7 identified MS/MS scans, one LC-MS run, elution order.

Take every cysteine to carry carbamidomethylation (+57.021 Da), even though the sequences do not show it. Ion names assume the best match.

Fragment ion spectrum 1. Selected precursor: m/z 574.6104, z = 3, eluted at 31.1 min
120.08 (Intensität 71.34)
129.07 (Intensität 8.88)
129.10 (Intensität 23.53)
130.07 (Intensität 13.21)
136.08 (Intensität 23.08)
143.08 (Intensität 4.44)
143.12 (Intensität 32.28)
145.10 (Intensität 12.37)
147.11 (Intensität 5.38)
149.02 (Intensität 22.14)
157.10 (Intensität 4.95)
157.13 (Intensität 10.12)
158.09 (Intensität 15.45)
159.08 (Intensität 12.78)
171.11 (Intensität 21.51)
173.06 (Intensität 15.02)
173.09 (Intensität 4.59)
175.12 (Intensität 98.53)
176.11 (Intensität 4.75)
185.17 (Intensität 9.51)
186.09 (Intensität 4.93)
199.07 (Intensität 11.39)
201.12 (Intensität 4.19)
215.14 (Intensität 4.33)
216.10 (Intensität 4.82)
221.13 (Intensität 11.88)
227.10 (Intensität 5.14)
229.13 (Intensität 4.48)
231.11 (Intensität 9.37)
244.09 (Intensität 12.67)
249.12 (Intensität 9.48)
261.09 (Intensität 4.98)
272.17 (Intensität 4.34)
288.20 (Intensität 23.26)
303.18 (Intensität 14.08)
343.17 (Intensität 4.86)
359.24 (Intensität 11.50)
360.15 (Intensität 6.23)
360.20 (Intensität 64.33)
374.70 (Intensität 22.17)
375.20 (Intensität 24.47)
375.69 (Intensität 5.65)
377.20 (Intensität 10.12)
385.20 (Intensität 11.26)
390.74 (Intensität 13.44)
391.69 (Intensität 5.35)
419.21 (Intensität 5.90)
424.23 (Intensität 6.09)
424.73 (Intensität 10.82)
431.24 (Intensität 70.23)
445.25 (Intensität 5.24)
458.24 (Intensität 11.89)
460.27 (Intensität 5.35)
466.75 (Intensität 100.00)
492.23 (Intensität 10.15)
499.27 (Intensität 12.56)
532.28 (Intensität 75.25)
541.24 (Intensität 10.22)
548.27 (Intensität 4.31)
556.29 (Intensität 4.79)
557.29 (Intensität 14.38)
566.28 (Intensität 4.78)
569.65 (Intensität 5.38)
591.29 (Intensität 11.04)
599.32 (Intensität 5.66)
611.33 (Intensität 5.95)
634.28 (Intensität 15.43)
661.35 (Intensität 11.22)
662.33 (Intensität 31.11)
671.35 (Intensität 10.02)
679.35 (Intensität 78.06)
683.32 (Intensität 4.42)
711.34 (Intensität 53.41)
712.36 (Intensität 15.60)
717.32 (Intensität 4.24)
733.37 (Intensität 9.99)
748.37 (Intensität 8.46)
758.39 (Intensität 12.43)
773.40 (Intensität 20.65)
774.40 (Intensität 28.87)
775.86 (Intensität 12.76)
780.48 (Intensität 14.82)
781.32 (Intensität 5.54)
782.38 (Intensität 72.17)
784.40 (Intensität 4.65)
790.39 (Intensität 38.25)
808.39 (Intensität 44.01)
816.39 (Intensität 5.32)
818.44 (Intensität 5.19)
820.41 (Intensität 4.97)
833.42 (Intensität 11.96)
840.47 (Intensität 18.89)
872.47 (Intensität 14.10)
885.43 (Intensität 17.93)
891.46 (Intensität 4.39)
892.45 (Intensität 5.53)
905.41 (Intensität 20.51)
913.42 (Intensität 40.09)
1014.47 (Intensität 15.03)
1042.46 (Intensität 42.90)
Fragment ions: 120.08: imm F, 129.07: internal-AG, 129.10: internal-VG-CO, 143.12: a2, 145.10: internal-TA-CO, 157.10: internal-VG, 158.09: y1-NH3, 171.11: b2, 173.09: internal-TA, 175.12: y1, 186.09: internal-AGG, 221.13: internal-FT-CO, 229.13: y2-NH3, 231.11: internal-FT-H2O, 249.12: internal-FT, 261.09: internal-ME, 303.18: y3, 343.17: y4-NH3, 360.20: y4, 391.69: b8^2, 431.24: y5, 499.27: b5, 532.28: y6, 661.35: y7-H2O, 662.33: y7-NH3, 679.35: y7, 711.34: b7, 775.86: y15^2, 782.38: b8, 790.39: y8-H2O, 808.39: y8, 816.39: y16-H2O^2, 885.43: a9, 913.42: b9, 1014.47: a10, 1042.46: b10
Suggested sequence: AVGRDPDAMEFTAGGAR via the M+1 peak (99%)
PTMs: none
Protein: Alkanesulfonate monooxygenase (FRAAL3541, Q0RJX6)
Precursor neutral mass: 1720.809 Da (M+1 peak)

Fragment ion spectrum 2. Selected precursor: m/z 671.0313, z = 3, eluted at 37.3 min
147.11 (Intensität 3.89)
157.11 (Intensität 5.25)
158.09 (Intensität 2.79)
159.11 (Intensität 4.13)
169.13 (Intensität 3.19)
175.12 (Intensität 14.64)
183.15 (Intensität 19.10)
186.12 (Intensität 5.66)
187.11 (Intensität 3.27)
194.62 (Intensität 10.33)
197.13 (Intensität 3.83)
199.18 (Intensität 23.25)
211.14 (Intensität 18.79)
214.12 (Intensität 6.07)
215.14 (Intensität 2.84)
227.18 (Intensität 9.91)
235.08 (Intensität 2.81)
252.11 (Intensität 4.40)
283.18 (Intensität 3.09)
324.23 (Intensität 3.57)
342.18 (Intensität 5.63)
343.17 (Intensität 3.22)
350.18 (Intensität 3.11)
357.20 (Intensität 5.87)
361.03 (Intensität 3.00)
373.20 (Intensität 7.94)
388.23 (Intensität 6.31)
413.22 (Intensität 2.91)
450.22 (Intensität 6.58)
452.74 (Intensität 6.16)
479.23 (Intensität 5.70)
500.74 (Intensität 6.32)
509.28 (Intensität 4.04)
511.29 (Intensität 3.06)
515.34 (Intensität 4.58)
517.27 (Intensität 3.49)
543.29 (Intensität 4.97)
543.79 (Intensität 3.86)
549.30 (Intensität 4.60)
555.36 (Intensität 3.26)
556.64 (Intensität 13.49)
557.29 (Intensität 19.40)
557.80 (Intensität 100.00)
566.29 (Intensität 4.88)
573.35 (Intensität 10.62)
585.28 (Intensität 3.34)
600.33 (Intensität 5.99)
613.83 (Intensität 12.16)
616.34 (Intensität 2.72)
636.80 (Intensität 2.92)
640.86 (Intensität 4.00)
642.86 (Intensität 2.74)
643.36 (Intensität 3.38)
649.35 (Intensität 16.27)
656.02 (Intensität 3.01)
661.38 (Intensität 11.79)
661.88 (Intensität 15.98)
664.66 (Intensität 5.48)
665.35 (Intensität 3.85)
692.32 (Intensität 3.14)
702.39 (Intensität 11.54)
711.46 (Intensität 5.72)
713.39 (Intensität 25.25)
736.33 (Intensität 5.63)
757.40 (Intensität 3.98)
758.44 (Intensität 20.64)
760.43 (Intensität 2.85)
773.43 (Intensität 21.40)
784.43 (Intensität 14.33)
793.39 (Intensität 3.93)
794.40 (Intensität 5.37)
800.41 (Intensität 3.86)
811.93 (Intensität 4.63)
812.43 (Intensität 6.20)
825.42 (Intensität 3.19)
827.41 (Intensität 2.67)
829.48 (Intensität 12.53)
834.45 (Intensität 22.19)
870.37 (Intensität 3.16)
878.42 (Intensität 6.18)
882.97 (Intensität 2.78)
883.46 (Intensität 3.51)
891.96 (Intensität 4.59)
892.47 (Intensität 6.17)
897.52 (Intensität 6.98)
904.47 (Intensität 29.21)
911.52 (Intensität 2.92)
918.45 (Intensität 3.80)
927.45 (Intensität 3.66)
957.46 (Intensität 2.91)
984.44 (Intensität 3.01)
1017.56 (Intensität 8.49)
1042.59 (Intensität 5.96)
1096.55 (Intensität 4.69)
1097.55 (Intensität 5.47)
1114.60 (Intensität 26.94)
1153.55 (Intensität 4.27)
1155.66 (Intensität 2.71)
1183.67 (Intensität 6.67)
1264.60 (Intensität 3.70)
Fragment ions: 157.11: y1-H2O, 158.09: y1-NH3, 175.12: y1, 214.12: internal-AAA, 343.17: b3, 350.18: b6^2, 357.20: y7^2, 388.23: y4, 450.22: b8^2, 500.74: b9^2, 517.27: y5, 556.64: y16^3, 557.29: b10^2, 613.83: b11^2, 616.34: y6, 649.35: b12^2, 713.39: y7, 784.43: y8, 811.93: b15^2, 812.43: b15^2 M+1, 834.45: y16^2, 882.97: b17^2, 883.46: y17-NH3^2, 891.96: y17^2, 897.52: y9, 1096.55: b10-NH3, 1097.55: b10-NH3 M+1
Suggested sequence: ARDRAEAETLIAPVEAAAR via the M+1 peak (99%)
PTMs: none
Protein: CinA-like protein (FRAAL5732, Q0RDV2)
Precursor neutral mass: 2010.072 Da (M+1 peak)

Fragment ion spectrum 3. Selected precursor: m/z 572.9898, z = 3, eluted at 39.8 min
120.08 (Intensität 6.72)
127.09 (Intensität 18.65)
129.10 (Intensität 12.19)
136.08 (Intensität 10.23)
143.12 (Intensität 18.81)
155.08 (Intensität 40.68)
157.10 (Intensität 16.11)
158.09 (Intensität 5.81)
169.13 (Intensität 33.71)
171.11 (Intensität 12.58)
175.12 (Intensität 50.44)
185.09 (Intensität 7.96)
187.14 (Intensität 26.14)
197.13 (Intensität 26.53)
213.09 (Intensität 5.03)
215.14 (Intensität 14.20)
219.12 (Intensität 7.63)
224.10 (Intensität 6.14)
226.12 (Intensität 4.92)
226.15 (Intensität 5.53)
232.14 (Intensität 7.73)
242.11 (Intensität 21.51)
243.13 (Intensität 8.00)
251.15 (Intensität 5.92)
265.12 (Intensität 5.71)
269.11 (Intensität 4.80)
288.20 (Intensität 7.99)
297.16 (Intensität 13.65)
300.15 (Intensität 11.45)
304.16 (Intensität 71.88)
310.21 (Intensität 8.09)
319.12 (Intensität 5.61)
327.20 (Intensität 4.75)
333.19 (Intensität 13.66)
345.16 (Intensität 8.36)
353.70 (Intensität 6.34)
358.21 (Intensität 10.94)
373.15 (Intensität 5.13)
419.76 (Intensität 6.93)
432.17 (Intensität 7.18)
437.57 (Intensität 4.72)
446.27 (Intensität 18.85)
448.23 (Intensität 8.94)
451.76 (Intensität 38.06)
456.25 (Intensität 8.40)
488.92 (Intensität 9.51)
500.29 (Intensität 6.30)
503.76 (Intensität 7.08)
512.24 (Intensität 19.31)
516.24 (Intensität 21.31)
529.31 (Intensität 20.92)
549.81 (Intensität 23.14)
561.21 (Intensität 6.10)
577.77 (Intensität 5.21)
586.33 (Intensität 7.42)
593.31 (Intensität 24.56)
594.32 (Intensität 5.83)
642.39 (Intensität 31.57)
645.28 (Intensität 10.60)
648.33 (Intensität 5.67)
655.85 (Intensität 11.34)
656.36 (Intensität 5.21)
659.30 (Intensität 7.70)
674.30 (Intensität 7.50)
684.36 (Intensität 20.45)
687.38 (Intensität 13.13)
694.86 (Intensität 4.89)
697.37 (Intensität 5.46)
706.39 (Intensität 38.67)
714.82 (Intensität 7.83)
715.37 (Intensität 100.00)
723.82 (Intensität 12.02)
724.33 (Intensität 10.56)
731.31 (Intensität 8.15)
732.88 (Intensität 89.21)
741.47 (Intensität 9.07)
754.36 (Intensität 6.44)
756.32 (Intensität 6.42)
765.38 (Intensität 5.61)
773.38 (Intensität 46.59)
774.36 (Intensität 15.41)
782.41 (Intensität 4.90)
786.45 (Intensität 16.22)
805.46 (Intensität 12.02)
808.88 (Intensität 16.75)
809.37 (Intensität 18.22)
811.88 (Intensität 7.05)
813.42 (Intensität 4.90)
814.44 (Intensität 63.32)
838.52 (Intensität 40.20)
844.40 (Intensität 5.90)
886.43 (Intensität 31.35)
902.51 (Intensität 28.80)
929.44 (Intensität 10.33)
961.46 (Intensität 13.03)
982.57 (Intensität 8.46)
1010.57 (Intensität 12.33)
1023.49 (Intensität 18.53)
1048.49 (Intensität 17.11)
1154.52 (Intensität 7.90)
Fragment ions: 127.09: b2-NH3^2, 158.09: y1-NH3, 175.12: y1, 232.14: y2, 297.16: y5^2, 310.21: internal-PVI, 333.19: y3, 353.70: y6^2, 419.76: y8-CH4SO^2, 446.27: y4, 451.76: y8^2, 456.25: b8^2, 529.31: y5-CH4SO, 586.33: b5, 593.31: y5, 642.39: y6-CH4SO, 687.38: a6, 697.37: b6-H2O, 706.39: y6, 715.37: b6, 741.47: y7-CH4SO, 786.45: a7, 805.46: y7, 814.44: b7, 838.52: y8-CH4SO, 902.51: y8, 982.57: a9, 1010.57: b9
Suggested sequence: LRQTSEVPVIM[Oxidation]LTGR via the M+1 peak (99%)
PTMs: oxidation on M11
Protein: Two-component system response regulator (FRAAL6583, Q0RBI0)
Precursor neutral mass: 1715.948 Da (M+1 peak)

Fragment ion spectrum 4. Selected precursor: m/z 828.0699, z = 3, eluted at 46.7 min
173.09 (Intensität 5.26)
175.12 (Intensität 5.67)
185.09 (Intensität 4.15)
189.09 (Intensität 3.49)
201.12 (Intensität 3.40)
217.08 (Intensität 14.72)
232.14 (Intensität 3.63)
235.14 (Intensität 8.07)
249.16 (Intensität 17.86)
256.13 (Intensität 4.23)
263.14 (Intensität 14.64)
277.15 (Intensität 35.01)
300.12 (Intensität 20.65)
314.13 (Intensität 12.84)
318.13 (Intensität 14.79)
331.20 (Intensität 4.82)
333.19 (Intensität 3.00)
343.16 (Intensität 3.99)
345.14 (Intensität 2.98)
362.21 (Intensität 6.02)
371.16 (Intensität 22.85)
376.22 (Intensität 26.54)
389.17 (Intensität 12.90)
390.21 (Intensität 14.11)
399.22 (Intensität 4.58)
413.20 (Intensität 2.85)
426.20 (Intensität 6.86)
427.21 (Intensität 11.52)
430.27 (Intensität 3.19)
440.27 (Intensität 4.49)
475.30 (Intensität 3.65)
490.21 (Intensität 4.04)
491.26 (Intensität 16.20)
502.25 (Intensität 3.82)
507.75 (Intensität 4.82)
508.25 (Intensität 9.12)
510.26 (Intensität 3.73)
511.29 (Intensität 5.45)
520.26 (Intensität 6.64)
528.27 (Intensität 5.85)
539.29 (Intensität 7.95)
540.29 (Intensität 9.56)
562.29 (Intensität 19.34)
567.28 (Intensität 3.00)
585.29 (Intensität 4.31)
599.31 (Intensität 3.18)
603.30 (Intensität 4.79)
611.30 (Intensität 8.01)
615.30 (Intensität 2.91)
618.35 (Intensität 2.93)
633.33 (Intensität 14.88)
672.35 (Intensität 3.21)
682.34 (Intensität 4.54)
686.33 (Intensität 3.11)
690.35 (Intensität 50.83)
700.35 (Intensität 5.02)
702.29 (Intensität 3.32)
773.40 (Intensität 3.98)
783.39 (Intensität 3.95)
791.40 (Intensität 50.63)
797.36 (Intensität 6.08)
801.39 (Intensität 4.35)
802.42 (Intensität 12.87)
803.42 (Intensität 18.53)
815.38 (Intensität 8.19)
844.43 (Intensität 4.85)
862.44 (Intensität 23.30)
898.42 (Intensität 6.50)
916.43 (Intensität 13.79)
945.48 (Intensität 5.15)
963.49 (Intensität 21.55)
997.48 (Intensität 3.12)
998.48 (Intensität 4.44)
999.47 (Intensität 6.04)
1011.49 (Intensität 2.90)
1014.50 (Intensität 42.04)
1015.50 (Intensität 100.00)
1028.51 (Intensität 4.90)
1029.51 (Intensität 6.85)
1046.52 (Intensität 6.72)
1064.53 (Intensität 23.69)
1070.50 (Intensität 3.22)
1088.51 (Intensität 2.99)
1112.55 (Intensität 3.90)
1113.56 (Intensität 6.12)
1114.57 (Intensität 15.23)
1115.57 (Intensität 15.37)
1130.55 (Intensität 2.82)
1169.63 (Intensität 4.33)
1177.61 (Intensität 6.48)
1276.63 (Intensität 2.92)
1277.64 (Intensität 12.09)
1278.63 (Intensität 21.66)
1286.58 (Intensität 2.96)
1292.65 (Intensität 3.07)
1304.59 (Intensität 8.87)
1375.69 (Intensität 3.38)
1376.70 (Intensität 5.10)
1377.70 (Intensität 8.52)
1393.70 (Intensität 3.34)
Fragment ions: 173.09: internal-TA, 175.12: y1, 189.09: a2, 217.08: b2, 232.14: y2, 300.12: b3-H2O, 314.13: internal-PTD, 318.13: b3, 333.19: y3, 371.16: b4-H2O, 389.17: b4, 390.21: y4, 491.26: y5, 528.27: internal-PTDIT, 562.29: y6, 633.33: y7, 672.35: y8-H2O, 690.35: y8, 702.29: b7, 773.40: y9-H2O, 783.39: y17^2, 791.40: y9, 797.36: b8-H2O, 815.38: b8, 844.43: y10-H2O, 862.44: y10, 898.42: b9-H2O, 916.43: b9, 945.48: y11-H2O, 963.49: y11, 999.47: b10-H2O, 1046.52: y12-H2O, 1064.53: y12, 1070.50: b11-H2O, 1088.51: b11, 1177.61: y13, 1286.58: b13-H2O, 1292.65: y14, 1304.59: b13, 1375.69: y15-H2O, 1376.70: y15-H2O M+1, 1377.70: y15-H2O M+2, 1393.70: y15
Suggested sequence: TDTAPTDITTATDITTATGAATGTGR via the M+1 peak (99%)
PTMs: none
Protein: Acetylglutamate kinase (argB, Q0RFA8)
Precursor neutral mass: 2481.188 Da (M+1 peak)

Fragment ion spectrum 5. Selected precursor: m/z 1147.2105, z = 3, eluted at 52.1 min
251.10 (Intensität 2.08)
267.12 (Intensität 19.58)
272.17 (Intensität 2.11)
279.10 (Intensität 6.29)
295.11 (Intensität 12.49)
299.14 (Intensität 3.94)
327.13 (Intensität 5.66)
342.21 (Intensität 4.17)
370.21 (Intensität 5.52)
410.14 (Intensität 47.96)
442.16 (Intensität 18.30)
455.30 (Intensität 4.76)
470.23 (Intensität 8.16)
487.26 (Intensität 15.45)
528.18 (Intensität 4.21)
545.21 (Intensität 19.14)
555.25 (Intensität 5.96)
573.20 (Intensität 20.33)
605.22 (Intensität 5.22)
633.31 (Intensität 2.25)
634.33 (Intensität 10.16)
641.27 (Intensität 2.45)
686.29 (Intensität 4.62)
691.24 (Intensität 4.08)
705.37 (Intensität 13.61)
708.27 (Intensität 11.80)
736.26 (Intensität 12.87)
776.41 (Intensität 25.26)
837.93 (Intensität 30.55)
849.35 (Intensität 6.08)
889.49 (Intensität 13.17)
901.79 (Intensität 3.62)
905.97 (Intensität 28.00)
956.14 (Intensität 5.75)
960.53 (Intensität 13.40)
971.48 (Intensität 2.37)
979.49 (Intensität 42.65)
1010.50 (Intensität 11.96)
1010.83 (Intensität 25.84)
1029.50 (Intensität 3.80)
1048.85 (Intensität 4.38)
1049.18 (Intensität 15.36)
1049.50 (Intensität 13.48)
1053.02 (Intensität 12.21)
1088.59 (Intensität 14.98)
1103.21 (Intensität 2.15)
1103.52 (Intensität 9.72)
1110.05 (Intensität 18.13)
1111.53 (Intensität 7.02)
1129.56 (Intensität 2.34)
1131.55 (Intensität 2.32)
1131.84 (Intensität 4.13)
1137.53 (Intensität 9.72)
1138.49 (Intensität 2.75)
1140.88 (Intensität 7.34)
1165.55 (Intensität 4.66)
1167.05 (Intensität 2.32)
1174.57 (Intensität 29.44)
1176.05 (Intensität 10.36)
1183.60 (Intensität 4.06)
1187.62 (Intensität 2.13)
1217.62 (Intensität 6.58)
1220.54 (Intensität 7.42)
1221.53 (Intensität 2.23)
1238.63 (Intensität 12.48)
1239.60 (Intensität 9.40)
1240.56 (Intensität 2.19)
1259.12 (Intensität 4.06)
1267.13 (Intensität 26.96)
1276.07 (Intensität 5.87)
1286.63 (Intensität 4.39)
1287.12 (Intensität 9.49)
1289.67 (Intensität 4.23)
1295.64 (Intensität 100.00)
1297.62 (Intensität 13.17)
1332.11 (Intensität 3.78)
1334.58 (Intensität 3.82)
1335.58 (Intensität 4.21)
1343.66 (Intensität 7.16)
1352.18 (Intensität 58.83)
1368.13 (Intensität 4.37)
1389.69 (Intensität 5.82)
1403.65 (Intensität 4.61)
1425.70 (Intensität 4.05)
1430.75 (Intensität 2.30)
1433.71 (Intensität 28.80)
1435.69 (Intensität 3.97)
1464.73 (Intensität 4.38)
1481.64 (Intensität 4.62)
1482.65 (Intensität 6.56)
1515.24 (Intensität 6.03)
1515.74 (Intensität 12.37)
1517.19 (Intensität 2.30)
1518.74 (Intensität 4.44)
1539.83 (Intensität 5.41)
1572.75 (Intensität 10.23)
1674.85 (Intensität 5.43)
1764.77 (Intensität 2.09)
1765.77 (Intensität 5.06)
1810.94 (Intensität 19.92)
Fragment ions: 251.10: internal-YD-CO, 267.12: a2, 279.10: internal-YD, 295.11: b2, 299.14: internal-YY-CO, 327.13: internal-YY, 410.14: b3, 442.16: internal-YDY, 470.23: y4-NH3, 487.26: y4, 545.21: a4, 555.25: internal-DYYL, 573.20: b4, 605.22: internal-YDYY, 634.33: y5, 705.37: y6, 708.27: a5, 736.26: b5, 776.41: y7, 837.93: y15^2, 849.35: b6, 889.49: y8, 960.53: y9, 979.49: y18^2, 1010.50: y27^3, 1010.83: y27^3 M+1, 1048.85: y28^3, 1049.18: y28^3 M+1, 1053.02: y19^2, 1088.59: y10, 1110.05: y20^2, 1140.88: precursor-H2O^3, 1165.55: y21-H2O^2, 1174.57: y21^2, 1217.62: y11, 1220.54: b10, 1238.63: y22^2, 1267.13: y23^2, 1286.63: y24-H2O^2, 1287.12: y24-NH3^2, 1295.64: y24^2, 1332.11: b23^2, 1334.58: b11, 1335.58: b11 M+1, 1343.66: y25-NH3^2, 1352.18: y25^2, 1389.69: y13, 1433.71: y26^2, 1481.64: b12, 1482.65: b12 M+1, 1515.24: y27^2, 1515.74: y27^2 M+1, 1518.74: y14, 1572.75: y28^2, 1674.85: y15, 1764.77: b15, 1765.77: b15 M+1
Suggested sequence: MYDYYLGGKENFPADRETAEQAIAAFPNTR via the M+1 peak (99%)
PTMs: none
Protein: Methyltransferase (FRAAL0399, Q0RTM4)
Precursor neutral mass: 3438.610 Da (M+1 peak)

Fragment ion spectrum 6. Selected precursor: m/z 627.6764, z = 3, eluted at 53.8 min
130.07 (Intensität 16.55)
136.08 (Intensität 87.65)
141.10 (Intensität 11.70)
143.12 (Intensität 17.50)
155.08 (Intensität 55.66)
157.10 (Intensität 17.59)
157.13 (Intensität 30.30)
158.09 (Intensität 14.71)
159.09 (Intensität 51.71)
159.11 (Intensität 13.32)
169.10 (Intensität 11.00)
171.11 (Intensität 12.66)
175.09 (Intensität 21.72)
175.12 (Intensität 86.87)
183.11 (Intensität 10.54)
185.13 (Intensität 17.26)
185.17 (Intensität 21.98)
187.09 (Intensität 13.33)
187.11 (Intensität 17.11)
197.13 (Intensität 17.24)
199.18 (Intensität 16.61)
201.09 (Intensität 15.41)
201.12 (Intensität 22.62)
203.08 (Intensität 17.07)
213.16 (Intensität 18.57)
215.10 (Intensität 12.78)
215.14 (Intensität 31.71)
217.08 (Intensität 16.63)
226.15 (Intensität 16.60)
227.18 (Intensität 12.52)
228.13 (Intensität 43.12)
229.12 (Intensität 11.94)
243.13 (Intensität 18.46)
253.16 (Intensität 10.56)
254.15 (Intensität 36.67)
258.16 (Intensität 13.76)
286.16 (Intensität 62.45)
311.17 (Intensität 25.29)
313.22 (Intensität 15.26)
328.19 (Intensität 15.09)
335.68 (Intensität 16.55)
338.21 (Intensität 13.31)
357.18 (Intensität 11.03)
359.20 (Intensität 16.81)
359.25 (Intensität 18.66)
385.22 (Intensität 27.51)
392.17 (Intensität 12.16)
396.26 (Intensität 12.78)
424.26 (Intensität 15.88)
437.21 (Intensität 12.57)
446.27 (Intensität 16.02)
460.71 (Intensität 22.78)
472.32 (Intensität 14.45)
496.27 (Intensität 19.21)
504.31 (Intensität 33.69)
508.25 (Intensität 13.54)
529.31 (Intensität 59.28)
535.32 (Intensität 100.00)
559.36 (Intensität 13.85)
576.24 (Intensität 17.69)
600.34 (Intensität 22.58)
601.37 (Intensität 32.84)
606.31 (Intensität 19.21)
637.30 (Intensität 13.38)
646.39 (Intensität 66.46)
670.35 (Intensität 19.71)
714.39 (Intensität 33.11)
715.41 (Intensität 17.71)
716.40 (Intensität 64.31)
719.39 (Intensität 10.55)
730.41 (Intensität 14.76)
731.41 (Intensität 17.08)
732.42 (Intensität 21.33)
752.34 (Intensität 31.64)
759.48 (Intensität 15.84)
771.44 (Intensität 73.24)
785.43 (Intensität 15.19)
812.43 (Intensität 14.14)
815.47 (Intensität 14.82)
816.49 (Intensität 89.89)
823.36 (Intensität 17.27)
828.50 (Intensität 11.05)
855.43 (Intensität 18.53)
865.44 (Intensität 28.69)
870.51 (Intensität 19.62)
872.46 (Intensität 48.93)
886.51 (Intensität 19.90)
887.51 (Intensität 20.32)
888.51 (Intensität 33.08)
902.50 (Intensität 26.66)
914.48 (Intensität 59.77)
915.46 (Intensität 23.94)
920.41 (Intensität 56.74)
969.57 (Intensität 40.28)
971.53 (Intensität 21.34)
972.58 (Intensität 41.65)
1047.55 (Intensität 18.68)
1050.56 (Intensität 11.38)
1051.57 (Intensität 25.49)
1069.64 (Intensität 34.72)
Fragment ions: 158.09: y1-NH3, 175.12: y1, 217.08: b2, 472.32: y4, 601.37: y5, 716.40: y6, 815.47: y7, 865.44: b8, 902.50: y8, 1047.55: b10-H2O
Suggested sequence: SELVHGELLSVDEIIAR via the M+1 peak (90%)
PTMs: none
Protein: Zinc protease (FRAAL5752, Q0RDT2)
Precursor neutral mass: 1880.007 Da (M+1 peak)

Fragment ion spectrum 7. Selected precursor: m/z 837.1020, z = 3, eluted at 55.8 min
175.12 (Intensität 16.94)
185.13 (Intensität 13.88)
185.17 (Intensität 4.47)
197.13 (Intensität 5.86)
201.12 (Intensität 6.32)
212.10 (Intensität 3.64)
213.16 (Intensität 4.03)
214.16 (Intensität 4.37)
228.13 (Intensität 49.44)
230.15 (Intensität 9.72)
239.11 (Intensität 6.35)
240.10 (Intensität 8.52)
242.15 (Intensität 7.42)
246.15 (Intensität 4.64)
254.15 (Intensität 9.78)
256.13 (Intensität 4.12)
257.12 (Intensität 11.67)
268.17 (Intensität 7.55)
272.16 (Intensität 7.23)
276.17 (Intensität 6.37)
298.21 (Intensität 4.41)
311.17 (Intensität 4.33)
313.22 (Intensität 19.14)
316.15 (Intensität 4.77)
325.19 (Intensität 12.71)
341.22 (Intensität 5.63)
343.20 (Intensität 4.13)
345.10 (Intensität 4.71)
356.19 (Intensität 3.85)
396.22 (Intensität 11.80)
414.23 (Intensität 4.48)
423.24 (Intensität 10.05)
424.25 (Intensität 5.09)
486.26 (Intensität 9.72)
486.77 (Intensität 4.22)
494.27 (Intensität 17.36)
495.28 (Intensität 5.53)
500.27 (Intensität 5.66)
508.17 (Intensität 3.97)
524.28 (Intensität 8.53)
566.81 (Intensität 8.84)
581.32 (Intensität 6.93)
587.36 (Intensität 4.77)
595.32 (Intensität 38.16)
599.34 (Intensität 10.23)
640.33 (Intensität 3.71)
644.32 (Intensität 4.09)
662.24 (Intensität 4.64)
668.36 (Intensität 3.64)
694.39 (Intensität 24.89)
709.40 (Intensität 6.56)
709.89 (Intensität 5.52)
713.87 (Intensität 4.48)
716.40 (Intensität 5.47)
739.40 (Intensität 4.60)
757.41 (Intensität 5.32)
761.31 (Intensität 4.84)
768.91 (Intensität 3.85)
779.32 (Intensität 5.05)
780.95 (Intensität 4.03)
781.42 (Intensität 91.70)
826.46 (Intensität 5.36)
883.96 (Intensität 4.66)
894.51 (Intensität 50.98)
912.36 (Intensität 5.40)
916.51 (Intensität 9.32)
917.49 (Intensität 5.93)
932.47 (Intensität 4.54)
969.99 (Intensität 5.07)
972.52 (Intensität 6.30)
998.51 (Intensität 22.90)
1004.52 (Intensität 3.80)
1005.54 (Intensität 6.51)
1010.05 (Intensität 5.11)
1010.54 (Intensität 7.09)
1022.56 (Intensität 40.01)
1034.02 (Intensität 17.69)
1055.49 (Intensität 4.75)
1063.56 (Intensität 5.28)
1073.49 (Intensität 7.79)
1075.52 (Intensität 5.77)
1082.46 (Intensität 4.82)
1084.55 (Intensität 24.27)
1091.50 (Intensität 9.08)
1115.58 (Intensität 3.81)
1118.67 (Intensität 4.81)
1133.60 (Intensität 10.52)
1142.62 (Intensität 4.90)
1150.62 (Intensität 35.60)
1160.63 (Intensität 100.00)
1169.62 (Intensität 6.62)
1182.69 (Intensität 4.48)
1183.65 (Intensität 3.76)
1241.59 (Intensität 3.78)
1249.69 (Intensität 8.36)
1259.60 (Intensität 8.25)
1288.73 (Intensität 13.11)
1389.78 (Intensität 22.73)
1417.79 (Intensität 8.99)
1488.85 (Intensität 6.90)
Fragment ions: 175.12: y1, 228.13: b3, 242.15: internal-AGL, 246.15: y2, 254.15: internal-GLT-H2O, 272.16: internal-GLT, 313.22: a4, 341.22: b4, 343.20: internal-AGLT, 345.10: internal-GGDD, 424.25: b5-H2O, 716.40: y6, 826.46: y14^2, 916.51: y8, 969.99: y17^2, 998.51: y18^2, 1034.02: y19^2, 1084.55: y20^2, 1142.62: y10-H2O, 1160.63: y10, 1288.73: y11, 1389.78: y12, 1488.85: y13
Suggested sequence: VAGLTAGGDDYVTKPFSLEELVAR via the M+1 peak (99%)
PTMs: none
Protein: Two-component system response regulator (Partial match) (FRAAL0685, Q0RSU6)
Precursor neutral mass: 2508.284 Da (M+1 peak)
Apparently also in the isolation window: LALSDVSACSSPAVQQLSVTAFTR, 3+, precursor 836.76. Ions: 185.13: b2, 276.17: y2, 298.21: b3, 423.24: y3, 494.27: y4, 500.27: b5, 595.32: y5, 599.34: b6, 694.39: y6, 757.41: b8, 781.42: y7, 894.51: y8, 1022.56: y9, 1091.50: b11, 1150.62: y10, 1249.69: y11, 1259.60: b13, 1417.79: y13

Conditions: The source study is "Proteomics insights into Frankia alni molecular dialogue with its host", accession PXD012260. Organism: Frankia alni ACN14a. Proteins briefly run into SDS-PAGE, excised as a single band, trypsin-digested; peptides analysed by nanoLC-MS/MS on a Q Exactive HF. Experimental condition: strain: ACN14a. The proteins underwent trypsin digestion.